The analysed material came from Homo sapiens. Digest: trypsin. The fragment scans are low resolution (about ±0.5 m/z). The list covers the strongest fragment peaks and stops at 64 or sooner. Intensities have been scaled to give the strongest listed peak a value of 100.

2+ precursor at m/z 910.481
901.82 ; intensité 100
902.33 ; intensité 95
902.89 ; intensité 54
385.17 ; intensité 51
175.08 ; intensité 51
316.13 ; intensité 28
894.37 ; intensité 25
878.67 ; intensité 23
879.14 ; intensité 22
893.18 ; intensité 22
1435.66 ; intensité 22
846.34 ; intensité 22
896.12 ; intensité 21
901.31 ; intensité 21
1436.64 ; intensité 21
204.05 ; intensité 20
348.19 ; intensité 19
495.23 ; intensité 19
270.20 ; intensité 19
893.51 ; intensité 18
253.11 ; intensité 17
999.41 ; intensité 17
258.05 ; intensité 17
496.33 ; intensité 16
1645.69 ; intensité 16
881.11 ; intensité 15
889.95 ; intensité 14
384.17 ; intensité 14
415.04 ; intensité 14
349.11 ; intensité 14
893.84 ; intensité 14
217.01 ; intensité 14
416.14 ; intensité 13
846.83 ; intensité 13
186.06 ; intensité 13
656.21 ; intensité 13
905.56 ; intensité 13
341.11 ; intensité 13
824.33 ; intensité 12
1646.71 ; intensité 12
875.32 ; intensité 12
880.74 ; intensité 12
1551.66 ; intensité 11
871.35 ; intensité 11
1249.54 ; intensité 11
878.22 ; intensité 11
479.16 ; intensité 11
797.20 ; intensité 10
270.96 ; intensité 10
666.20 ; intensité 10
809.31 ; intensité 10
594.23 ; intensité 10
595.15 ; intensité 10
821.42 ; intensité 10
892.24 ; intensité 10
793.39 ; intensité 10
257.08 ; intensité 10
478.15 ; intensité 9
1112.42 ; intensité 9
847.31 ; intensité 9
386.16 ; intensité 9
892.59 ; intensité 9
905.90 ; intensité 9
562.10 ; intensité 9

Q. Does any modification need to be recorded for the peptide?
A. No modifications to list.

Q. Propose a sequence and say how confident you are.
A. IRDWHLKQSPASPER [0.99]

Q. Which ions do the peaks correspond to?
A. [(175.08, "y(1)"), (253.11, "b(2)-NH3"), (270.20, "b(2)"), (384.17, "y(3)-NH3"), (385.17, "b(3)"), (386.16, "b(3) isotope"), (656.21, "y(6)"), (793.39, "a(6)"), (821.42, "b(6)"), (871.35, "y(8)"), (901.82, "p-H2O^2+"), (902.33, "p-NH3^2+"), (999.41, "y(9)"), (1112.42, "y(10)"), (1249.54, "y(11)"), (1435.66, "y(12)"), (1436.64, "y(12) isotope"), (1645.69, "b(14)"), (1646.71, "b(14) isotope")]

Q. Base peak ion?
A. At m/z 901.82: p-H2O^2+, corresponding to the whole peptide after loss of water.

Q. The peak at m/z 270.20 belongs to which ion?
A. Assignment for m/z 270.20: b(2), i.e. the first 2 residues (IR), charge 1+.

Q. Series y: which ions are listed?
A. y1, y6, y8, y9, y10, y11 and y12.